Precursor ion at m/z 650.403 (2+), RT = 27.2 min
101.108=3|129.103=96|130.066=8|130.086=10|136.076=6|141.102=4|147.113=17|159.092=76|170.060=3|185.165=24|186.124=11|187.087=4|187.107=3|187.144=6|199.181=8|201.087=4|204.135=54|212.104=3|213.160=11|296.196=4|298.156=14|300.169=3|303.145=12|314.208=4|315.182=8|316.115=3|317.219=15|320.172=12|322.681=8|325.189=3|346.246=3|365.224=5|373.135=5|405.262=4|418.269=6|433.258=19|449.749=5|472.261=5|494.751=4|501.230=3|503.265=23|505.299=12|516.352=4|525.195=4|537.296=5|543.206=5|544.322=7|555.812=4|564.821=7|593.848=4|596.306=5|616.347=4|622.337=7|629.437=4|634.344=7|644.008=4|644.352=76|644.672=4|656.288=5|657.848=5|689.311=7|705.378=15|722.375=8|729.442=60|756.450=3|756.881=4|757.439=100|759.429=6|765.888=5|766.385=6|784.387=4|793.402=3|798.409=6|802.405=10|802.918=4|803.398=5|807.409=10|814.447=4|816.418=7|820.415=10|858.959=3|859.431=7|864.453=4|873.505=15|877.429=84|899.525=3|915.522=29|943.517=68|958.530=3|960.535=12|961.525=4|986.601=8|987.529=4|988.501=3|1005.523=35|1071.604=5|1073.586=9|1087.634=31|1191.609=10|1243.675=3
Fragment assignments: 147.113 = y1 | 346.246 = y3 | 516.352 = y5 | 629.437 = y6 | 873.505 = y8 | 1087.634 = y10 | 544.322 = y10++ | 213.160 = b2 | 314.208 = b3 | 129.103 = y1-H2O | 130.086 = y1-NH3 | 296.196 = b3-H2O | 185.165 = a2 | 101.108 = imm K
Likeliest peptide: IVTLDEIGLKAK
Confidence in the match: 90%
Next best: none
Mods: none; Explained intensity: 18%; Precursor neutral mass: 1298.791 Da
Apparently also in the isolation window: YRIPNIWKGDAESTIGK, charge 3, m/z 650.02; its peaks: 204.135 = y2 | 317.219 = y3 | 320.172 = b2 | 418.269 = y4 | 433.258 = b3 | 505.299 = y5 | 634.344 = y6 | 644.352 = b5 | 705.378 = y7 | 757.439 = b6 | 877.429 = y9 | 943.517 = b7 | 1005.523 = y10 | 1191.609 = y11

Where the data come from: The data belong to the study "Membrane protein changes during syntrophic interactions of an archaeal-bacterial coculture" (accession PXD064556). The study covers Nitratidesulfovibrio vulgaris str. Hildenborough and Methanococcus maripaludis S2. The sample: treatment: monoculture; material: whole cells; medium: CCMA medium, anaerobic, 37 °C; time: stationary phase. Cleavage enzyme: trypsin. Acquisition details: instrument Orbitrap Exploris 480, fragmentation HCD.